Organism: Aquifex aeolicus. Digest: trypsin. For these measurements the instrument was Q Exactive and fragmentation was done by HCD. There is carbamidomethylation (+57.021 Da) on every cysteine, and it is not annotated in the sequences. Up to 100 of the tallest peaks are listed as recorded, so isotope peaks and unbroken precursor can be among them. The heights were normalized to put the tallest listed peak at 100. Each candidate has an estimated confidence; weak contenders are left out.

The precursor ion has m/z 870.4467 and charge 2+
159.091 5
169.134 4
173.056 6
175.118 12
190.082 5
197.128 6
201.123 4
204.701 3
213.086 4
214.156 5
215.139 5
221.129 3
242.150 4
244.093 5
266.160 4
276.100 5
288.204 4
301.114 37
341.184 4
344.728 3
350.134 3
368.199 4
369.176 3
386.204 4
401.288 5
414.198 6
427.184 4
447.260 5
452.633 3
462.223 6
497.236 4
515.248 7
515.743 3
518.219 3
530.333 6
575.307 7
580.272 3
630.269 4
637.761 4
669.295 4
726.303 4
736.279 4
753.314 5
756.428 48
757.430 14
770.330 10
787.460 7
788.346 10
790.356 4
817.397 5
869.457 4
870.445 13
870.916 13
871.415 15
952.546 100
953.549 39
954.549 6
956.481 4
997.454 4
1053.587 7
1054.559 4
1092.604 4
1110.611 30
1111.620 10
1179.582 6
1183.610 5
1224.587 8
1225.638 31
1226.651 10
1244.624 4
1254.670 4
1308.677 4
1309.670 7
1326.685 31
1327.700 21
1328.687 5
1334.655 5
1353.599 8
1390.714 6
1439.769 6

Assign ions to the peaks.
169.134,int. PV-28
173.056,b2
175.118,y1
197.128,int. PV
214.156,int. QL-28
215.139,int. LT
242.150,int. QL
244.093,int. DQ
288.204,y2
301.114,b3
386.204,a4
401.288,y3
414.198,b4
497.236,b5-18
515.248,b5
530.333,y4
630.269,b6
669.295,b7-18
756.428,y6
757.430,y6 isotope
770.330,b8-18
788.346,b8
870.445,prec^2+
952.546,y8
953.549,y8 isotope
954.549,y8 2nd isotope
1053.587,y9
1092.604,y10-18
1110.611,y10
1111.620,y10 isotope
1225.638,y11
1226.651,y11 isotope
1308.677,y12-18
1309.670,y12-17
1326.685,y12
1439.769,y13

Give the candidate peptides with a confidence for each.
{"GDQLTDGTPVPEEILR": "firm, 99%"}

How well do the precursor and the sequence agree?
The error is +2.9 ppm, given a calculated m/z of 870.4441.

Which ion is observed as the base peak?
Identity of m/z 952.546: y8 - the last 8 residues (PVPEEILR), charge 1+.